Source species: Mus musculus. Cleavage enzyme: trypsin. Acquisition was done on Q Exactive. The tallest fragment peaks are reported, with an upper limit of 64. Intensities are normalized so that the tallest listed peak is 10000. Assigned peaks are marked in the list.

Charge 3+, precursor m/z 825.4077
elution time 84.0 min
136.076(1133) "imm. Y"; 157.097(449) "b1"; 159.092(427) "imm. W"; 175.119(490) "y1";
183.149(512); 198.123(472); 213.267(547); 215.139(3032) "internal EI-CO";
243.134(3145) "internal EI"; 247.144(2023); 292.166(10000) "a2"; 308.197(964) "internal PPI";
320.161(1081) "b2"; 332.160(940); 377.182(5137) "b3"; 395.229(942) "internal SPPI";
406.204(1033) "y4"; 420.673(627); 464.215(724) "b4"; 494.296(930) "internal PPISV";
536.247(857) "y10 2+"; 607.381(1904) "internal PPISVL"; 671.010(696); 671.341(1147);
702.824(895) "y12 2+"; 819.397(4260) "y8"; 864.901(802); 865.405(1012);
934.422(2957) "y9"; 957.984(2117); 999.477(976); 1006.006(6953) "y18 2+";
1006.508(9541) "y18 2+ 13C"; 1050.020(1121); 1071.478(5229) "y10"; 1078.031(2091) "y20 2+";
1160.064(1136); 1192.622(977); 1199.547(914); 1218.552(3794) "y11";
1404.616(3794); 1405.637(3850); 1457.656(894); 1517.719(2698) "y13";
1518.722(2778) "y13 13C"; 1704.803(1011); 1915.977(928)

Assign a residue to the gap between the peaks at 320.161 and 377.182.
Gap of 57.021 observed, consistent with residue mass 57.021 for glycine (G).

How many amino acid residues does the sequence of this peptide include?
Number of residues: 22.

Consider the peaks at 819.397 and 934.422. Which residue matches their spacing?
The distance between the peaks is 115.025, which fits the residue mass of aspartate (D), 115.027.

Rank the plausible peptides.
  [Carbamidomethyl]-VYGSPPISVLWFHDGNEISSGR (85%)

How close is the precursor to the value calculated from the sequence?
The calculated m/z comes out at 825.4082, for an error of -0.5 ppm.

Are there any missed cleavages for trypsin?
The peptide contains none.

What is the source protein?
Titin (Ttn, A2ASS6), residues 8593 to 8614.

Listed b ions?
b1, b2, b3 and b4.